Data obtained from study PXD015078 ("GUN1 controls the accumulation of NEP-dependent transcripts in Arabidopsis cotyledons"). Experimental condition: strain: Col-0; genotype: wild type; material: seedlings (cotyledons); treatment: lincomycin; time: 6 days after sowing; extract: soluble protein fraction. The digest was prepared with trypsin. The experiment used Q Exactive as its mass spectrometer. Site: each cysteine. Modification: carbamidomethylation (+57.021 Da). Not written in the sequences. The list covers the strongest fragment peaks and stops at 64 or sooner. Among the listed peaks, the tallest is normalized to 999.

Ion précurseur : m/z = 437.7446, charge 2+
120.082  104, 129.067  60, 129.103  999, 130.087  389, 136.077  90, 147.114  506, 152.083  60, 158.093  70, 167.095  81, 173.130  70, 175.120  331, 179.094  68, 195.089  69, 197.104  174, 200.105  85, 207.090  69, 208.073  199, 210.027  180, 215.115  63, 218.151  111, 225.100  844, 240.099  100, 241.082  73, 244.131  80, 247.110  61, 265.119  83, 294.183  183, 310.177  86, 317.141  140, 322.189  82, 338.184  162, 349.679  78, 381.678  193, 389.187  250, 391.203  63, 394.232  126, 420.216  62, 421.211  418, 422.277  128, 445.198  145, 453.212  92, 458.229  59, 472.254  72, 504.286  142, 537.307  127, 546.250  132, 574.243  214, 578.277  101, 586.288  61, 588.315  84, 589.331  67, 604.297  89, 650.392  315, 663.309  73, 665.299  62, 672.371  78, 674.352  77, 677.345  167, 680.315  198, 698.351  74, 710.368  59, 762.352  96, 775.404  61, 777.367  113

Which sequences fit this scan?
SHIDKFK
Confidence: 0.99

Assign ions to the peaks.
147.114 y1, 294.183 y2, 422.277 y3, 537.307 y4, 650.392 y5, 394.232 y6++, 225.100 b2, 338.184 b3, 453.212 b4, 129.103 y1-H2O, 130.087 y1-NH3, 207.090 b2-H2O, 710.368 b6-H2O, 197.104 a2, 391.203 internal DKF, 504.286 internal IDKF, 120.082 imm. F

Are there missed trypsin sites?
1 found, after K5.

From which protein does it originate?
Peroxiredoxin-2F, mitochondrial (PRXIIF, Q9M7T0), residues 99 to 105; the same sequence is also encoded elsewhere (other genes: 1).